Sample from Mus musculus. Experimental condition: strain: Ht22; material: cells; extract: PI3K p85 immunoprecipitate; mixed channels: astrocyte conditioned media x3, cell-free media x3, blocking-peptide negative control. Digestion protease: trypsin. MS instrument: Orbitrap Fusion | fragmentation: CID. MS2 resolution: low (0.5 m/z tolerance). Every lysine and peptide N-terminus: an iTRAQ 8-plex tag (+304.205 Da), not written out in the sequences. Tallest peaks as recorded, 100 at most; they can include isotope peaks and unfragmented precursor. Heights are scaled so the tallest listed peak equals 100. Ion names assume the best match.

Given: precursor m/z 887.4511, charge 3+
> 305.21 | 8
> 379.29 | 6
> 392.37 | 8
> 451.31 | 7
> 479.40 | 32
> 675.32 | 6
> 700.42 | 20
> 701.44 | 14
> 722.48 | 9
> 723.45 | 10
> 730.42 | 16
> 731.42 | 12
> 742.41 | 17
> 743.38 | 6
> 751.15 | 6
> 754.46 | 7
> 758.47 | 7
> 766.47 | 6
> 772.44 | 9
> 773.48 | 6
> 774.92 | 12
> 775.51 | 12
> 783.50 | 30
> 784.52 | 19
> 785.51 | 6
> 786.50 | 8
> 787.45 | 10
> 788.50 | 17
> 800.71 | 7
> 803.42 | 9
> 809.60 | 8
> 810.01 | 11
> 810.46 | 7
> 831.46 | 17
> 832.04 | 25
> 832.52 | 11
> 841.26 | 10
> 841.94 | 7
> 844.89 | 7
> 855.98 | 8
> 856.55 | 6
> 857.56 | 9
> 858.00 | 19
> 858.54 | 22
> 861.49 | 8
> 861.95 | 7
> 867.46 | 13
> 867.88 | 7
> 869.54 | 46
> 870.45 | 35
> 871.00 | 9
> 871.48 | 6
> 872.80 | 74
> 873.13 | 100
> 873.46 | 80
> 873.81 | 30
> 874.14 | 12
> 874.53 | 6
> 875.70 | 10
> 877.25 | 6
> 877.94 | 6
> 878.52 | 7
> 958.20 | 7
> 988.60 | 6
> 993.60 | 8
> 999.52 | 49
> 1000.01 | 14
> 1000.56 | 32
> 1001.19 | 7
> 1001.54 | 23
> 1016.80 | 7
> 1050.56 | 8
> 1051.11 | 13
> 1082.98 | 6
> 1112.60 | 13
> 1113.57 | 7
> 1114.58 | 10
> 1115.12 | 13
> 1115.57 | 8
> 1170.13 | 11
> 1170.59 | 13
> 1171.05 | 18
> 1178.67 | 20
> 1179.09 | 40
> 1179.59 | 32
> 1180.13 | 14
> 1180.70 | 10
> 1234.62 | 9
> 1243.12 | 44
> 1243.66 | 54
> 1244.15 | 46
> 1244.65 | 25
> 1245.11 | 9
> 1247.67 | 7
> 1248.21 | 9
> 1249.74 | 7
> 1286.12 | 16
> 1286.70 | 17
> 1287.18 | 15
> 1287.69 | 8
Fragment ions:
- y6, 788.50
- y8 +PN, 999.52
- y9 +L, 1112.60
- y10 +H, 1249.74
- y13(2+) +EIL, 803.42
- y15(2+) +FY, 958.20
- y18(2+) +QNA, 1114.58
- b10(2+), 774.92
- b11(2+) +L, 831.46
- b17(2+), 1179.59
- b18(2+) +Q, 1243.66
- y17(2+) or b15(2+), 1050.56
- y9+i, 1113.57
Top hit: QQNAFYEILHLPNLNEEQR [0.99]
Molecular formula: C111[13C]7H182N33[15N]O36 | Theoretical neutral mass: 2659.3661 Da | Precursor mass error: -13.0 ppm | Explained intensity: 15% | Backbone bonds with an ion: 9 of 18 | Protein: Immunoglobulin G-binding protein A (spa, P38507) | Observed mass: 2659.331 Da | Termini: one end was not made by the enzyme